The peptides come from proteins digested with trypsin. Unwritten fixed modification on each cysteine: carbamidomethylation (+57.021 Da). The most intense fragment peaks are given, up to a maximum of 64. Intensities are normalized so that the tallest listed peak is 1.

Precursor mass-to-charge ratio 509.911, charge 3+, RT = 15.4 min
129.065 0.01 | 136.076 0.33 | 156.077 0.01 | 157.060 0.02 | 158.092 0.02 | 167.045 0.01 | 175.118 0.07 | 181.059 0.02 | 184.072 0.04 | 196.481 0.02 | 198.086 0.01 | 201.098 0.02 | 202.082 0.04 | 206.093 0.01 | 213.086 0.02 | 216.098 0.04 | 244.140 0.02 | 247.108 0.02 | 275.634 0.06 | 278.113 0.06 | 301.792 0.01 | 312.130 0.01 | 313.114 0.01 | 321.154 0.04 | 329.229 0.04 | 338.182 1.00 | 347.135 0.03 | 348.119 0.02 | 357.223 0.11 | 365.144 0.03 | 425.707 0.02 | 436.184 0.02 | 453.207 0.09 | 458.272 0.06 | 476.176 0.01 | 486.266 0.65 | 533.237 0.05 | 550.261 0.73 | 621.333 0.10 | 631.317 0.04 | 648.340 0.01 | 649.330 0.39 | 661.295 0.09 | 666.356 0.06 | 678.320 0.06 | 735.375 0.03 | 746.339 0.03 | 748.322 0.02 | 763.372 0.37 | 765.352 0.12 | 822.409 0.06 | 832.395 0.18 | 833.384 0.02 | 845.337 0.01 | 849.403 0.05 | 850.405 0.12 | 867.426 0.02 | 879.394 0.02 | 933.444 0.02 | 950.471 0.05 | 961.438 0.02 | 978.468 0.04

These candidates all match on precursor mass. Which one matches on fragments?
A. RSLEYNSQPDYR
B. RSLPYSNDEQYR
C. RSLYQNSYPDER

Candidate A. The matched b and y ions number 16 for A, 5 for B and 4 for C.

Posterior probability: 0.99
Assignments:
* 338.182 = y2
* 550.261 = y4
* 486.266 = b4
* 649.330 = b5
* 763.372 = b6
* 136.076 = Imm-Y
* 832.395 = b7-H2O
* 765.352 = y6
* 850.405 = b7
* 357.223 = b3
* 621.333 = a5
* 453.207 = y3
* 661.295 = y5-NH3
* 175.118 = y1
* 278.113 = internal-YN
* 822.409 = a7
* 458.272 = a4
* 275.634 = y4^2
* 678.320 = y5
* 950.471 = a8
* 533.237 = y4-NH3
* 321.154 = y2-NH3
* 216.098 = internal-SQ
* 329.229 = a3
* 631.317 = b5-H2O
* 978.468 = b8
* 184.072 = internal-NS-H2O
* 202.082 = internal-NS
* 735.375 = a6
* 746.339 = b6-NH3
* 365.144 = internal-YNS
* 347.135 = internal-YNS-H2O
* 748.322 = y6-NH3
* 879.394 = y7
* 213.086 = internal-PD
* 244.140 = b2
* 961.438 = b8-NH3
* 158.092 = y1-NH3
* 425.707 = b7^2
* 833.384 = b7-NH3
* 436.184 = y3-NH3
* 198.086 = internal-SQ-H2O